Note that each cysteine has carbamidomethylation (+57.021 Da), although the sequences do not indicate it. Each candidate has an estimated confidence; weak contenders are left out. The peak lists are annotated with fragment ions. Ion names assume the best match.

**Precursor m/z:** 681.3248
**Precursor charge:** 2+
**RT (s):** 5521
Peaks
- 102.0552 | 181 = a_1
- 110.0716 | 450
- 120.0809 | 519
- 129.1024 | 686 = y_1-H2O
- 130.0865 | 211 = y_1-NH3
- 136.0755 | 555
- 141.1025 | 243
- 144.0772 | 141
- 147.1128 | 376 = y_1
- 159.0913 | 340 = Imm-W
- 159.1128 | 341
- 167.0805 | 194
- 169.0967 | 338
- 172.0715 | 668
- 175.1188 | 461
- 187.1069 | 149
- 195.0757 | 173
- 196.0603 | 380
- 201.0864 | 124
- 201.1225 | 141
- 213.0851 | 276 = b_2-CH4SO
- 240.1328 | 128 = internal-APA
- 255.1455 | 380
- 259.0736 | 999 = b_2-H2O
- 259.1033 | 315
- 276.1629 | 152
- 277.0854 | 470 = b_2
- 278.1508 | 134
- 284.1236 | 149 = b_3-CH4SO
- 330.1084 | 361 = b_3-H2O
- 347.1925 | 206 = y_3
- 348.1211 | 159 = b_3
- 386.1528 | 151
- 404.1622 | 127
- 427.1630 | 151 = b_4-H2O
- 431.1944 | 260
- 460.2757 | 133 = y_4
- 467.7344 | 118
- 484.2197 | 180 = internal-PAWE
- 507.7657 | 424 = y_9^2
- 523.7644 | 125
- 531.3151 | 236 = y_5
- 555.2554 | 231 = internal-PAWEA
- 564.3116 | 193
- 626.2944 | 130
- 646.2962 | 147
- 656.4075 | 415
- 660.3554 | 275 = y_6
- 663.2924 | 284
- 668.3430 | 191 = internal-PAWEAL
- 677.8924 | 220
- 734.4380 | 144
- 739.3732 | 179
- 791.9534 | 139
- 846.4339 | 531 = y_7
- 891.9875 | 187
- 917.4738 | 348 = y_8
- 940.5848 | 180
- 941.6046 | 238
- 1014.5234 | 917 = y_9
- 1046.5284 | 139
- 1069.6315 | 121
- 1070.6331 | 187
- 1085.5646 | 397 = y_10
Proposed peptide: EM[Oxidation]APAWEALAEK 99%
Mass error: +1.3 ppm
Share of listed intensity explained: 47%
Bonds covered: 9 of 11
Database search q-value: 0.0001
Protein: Protein disulfide-isomerase A2 (Pdia2, D3Z6P0)
Species: Mus musculus
Residues the ladder does not order: E1-M2, A10-E11

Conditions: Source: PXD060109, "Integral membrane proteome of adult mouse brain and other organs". The analysed material came from Mus musculus. Recorded for this sample: genotype: wild type; material: spleen; extract: integral membrane fraction (carbonate-extracted); time: adult. Protease for the digest: trypsin.